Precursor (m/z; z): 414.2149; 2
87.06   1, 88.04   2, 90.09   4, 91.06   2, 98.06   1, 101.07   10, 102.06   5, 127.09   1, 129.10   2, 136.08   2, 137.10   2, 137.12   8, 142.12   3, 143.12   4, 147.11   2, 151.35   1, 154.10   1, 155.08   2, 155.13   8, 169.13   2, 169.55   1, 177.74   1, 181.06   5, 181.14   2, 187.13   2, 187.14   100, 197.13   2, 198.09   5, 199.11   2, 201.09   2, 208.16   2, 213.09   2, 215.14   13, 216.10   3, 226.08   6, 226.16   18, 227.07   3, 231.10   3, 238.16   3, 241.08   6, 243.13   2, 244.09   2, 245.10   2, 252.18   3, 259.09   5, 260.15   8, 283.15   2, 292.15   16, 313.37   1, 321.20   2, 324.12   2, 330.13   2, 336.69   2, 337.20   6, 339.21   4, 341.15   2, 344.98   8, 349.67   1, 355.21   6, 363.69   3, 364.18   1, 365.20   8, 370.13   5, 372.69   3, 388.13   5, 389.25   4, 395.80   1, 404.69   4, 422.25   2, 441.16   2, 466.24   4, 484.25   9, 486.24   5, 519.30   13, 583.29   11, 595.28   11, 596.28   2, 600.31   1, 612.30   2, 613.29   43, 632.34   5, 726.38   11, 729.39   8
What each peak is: a2+ = 187.14; y5+ = 613.29; y2+ = 226.16; b2+ = 215.14; y5-H2O+ = 595.28; y6+ = 726.38; y4+ = 484.25; y1+ = 155.13; y1-H2O+ = 137.12; y3-H2O+ = 337.20; y3+ = 355.21; EE-H2O internal = 241.08; immonium E = 102.06; EEE-H2O internal = 370.13; EEE internal = 388.13; EE internal = 259.09; y4-H2O+ = 466.24; EE-CO internal = 231.10; y6++ = 363.69; LE internal = 243.13; b2-H2O+ = 197.13; y2-H2O+ = 208.16; EA internal = 201.09
Sequence: TLEEEAK(+8.01)
Match probability: 0.99
Other contenders: none
Modifications: a heavy SILAC label on K7
Elemental formula: C28[13C]6H58N6[15N]2O15
Monoisotopic mass: 826.4164 Da
Share of listed intensity explained: 57%
Cleavages seen: 6 of 6
Protein: Myosin-9 (MYH9, P35579)
Location: 1175-1181
Protein's organism: Homo sapiens
Measured neutral mass: 826.415 Da
Order not shown by the fragments: none

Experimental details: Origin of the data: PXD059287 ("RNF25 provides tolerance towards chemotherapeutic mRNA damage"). Biological source: Homo sapiens. SILAC HAP1 lysates (RIPA, 500 mM NaCl, sonication) pooled 1:1:1, acetone precipitated, trypsin digested; diGly antibody or TiO2 enrichment, SCX fractionation, StageTips; nanoLC C18 55 cm, DDA top15 HCD on Orbitrap. Recorded for this sample: strain: HAP1; material: cells; dose: 5 µM; time: 4 hours; extract: diGly (ubiquitin remnant) peptide enrichment. Proteolytic enzyme: trypsin. Acquired on Q Exactive Plus with HCD.